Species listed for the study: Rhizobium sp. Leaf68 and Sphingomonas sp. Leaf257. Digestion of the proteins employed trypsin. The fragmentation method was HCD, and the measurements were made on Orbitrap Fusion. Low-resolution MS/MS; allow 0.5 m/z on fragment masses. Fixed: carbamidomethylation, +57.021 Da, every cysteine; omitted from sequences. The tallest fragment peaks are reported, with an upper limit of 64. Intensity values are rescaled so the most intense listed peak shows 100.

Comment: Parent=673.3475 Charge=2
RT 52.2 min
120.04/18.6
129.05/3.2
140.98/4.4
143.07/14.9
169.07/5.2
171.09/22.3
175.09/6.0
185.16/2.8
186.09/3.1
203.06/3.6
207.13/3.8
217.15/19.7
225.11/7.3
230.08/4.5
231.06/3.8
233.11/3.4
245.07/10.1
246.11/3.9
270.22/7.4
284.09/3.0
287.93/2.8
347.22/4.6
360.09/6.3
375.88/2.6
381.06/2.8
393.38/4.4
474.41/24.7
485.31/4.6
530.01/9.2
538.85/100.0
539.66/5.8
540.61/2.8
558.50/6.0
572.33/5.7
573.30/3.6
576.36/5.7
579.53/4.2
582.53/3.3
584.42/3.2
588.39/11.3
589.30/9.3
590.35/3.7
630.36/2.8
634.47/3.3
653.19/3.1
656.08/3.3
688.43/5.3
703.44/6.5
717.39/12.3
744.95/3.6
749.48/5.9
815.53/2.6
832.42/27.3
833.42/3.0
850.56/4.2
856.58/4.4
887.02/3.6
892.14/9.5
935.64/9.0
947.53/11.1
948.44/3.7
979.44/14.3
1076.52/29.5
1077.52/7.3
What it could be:
  GIVPFDQNQTAR - near certain, 99%
Theoretical neutral mass: 1344.6786 Da
Mass error: +1.4 ppm
Bond coverage: 9 of 11
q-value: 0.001
Neutral mass: 1344.680 Da
Fragment annotation: y9++ (538.85), y9 (1076.52), y7 (832.42), b2 (171.09), F immonium (120.04), a2 (143.07), y8 (979.44), y6 (717.39), y10++ (588.39), y5 (589.30), y9-H2O++ (530.01), b3 (270.22), y9 isotope (1077.52), y1 (175.09), y5-NH3 (572.33), y3 (347.22), y2 (246.11), y5 isotope (590.35), y7 isotope (833.42)